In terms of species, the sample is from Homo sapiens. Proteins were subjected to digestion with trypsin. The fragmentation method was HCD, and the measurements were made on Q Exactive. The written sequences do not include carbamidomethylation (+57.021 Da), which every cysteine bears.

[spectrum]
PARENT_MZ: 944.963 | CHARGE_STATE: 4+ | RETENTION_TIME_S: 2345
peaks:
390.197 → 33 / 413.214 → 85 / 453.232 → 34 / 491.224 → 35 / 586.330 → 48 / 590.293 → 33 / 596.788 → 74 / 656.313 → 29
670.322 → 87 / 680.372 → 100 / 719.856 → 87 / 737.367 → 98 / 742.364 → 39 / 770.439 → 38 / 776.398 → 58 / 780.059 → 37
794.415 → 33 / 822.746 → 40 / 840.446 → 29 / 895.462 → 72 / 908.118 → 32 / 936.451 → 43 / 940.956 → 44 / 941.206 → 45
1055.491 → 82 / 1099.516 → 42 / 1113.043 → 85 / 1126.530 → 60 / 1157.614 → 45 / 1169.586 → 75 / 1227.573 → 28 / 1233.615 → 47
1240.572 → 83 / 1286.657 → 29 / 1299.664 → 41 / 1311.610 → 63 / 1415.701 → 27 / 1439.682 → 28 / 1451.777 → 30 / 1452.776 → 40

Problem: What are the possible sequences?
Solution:
* SRVQEHPASAEFVLKGETEELQANACTNPAVHEK - very strong, 99%

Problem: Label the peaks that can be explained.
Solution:
ion	m/z
y3	413.21
b8(2+)	453.23
b11(2+)	596.79
y12(2+)	656.31
b12(2+)	670.32
y6	680.37
b13(2+)	719.86
b6	737.37
b20(3+)	742.36
b14(2+)	776.40
b21(3+)	780.06
y7	794.42
b22(3+)	822.75
b15(2+)	840.45
y8	895.46
b25(3+)	908.12
y9	1055.49
b20(2+)	1113.04
y10	1126.53
b21(2+)	1169.59
b22(2+)	1233.62
y11	1240.57
y12	1311.61

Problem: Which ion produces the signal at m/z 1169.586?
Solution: Peak m/z 1169.586 -> b21(2+): the first 21 residues (SRVQEHPASAEFVLKGETEEL), charge 2+.

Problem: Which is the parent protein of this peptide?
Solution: Ubiquinone biosynthesis O-methyltransferase, mitochondrial (COQ3, Q9NZJ6), residues 333 to 366.

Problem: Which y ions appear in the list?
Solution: y3, y6, y7, y8, y9, y10, y11 and y12.